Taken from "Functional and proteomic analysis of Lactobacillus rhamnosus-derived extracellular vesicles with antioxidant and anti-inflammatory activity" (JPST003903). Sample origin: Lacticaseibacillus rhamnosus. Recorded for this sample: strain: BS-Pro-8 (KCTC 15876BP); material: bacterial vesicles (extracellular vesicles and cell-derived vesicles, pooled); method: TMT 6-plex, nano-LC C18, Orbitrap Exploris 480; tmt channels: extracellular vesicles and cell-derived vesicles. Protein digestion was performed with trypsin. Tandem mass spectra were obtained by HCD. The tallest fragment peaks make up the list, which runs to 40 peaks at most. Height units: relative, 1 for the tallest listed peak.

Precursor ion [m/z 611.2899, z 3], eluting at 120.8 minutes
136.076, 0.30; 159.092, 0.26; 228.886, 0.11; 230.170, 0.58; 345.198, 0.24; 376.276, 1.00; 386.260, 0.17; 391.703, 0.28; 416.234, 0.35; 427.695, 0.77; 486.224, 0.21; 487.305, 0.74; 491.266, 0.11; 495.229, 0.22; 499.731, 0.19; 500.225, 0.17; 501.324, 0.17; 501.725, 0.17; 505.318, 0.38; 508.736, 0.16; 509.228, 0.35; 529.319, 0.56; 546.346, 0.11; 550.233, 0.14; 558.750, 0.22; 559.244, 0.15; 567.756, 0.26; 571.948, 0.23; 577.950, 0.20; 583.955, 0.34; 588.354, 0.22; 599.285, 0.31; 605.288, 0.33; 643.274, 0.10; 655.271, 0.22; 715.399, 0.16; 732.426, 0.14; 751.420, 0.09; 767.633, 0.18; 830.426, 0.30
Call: no peptide assigned